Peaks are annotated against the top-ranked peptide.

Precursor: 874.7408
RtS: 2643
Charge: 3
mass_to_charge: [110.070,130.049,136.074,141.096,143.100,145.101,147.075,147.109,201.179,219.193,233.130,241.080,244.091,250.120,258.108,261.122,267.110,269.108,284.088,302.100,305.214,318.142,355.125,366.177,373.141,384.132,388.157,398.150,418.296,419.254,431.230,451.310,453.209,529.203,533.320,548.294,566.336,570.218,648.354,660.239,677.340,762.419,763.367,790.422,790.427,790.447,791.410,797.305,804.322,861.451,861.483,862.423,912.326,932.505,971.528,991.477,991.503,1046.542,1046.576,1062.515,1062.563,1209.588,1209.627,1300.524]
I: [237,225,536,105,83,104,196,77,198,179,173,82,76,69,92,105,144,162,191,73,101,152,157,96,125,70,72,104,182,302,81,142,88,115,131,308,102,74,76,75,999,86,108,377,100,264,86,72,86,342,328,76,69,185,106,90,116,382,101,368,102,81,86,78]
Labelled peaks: 677.340 -> b3, 136.074 -> immonium Y, 1046.542 -> b7, 861.451 -> b5, 548.294 -> b2, 419.254 -> b1, 110.070 -> immonium H, 130.049 -> y1-NH3, 147.075 -> y1, 932.505 -> b6, 269.108 -> internal HM, 267.110 -> internal HE, 373.141 -> y3-H2O, 529.203 -> internal HEFD, 398.150 -> internal MHE, 305.214 -> tag ion, 790.427 -> b4, 366.177 -> internal LDH, 258.108 -> y2-H2O, 804.322 -> y6, 1209.588 -> b8, 1300.524 -> y10, 384.132 -> internal DHM
Best hit: [iTRAQ8plex]-NEELAANYLLDHMHEFDEQ
Conf.: high
Mods: an iTRAQ 8-plex tag on the N-terminus | Chemical formula: C107[13C]7H168N29[15N]O39S | Backbone bonds with an ion: 11 of 18 | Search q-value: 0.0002 | Order not fixed by the main ion series: L10-M13, H14-E18

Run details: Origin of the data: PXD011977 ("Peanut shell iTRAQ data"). Species: Arachis hypogaea. The sample: run type: fraction series; material: shell; extract: high-pH reversed-phase peptide fraction; itraq channels: mixed treatment conditions. Proteolysis: trypsin. The measurements were made on TripleTOF 5600.